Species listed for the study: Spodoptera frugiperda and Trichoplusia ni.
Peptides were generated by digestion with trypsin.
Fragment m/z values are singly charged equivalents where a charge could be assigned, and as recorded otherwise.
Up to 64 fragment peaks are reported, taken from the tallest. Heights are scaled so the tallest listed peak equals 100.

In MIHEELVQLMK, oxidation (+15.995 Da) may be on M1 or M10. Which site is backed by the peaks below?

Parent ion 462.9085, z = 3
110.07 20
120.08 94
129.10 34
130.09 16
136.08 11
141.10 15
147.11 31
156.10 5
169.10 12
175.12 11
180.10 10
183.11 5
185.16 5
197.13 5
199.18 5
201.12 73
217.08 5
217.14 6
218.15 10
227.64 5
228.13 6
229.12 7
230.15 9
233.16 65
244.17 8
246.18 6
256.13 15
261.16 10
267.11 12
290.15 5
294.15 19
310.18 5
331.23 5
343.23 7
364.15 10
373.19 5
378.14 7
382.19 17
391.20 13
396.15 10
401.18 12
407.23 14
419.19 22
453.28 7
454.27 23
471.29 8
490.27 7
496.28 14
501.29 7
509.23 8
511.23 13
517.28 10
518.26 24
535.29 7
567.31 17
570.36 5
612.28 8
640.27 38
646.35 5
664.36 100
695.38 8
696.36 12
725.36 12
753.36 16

M10 accounts for y2 at 294.15, b3 at 382.19 and b5 at 640.27, which M1 cannot do. The site turns out to be M10: MIHEELVQLM(+15.99)K.

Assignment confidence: secure
Peak assignments:
110.07  H immonium
129.10  y1-H2O
130.09  y1-NH3
147.11  y1
217.14  a2
230.15  y2-CH4SO
294.15  y2
343.23  y3-CH4SO
378.14  HEE-H2O internal
382.19  b3
396.15  HEE internal
407.23  y3
471.29  y4-CH4SO
509.23  IHEE internal
511.23  b4
517.28  y4-H2O
518.26  y4-NH3
535.29  y4
570.36  y5-CH4SO
612.28  a5
640.27  b5
725.36  a6
753.36  b6